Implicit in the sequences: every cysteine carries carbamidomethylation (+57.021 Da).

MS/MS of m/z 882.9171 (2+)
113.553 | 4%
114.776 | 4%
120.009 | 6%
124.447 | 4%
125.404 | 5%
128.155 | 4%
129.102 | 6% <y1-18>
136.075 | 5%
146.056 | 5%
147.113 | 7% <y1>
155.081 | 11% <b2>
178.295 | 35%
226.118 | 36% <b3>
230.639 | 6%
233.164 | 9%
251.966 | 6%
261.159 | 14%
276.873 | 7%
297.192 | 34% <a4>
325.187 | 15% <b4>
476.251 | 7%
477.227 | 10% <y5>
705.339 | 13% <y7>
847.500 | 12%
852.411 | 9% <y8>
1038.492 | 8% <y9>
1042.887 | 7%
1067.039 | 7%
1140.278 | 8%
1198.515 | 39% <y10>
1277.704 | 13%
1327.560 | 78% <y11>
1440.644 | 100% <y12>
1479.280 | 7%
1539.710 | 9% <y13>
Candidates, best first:
1. GPAVIECWFVEDASGK - 99%
PTMs: only the fixed ones; Intensity explained: 68%; Bonds covered: 10 of 15; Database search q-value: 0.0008; From protein: Tapasin (TAPBP, O15533); Cleavage: one end was not made by the enzyme

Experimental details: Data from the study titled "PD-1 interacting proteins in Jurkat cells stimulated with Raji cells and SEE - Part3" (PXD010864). The sample was prepared from Homo sapiens. Sample details: strain: Jurkat T cells with Raji B cells; material: cell lysate; extract: Strep-Tactin affinity purification of PD-1 complexes. The enzyme used for digestion was trypsin. For these measurements the instrument was Orbitrap Fusion Lumos. Fragments with a clear isotope pattern were recalculated as singly charged ions.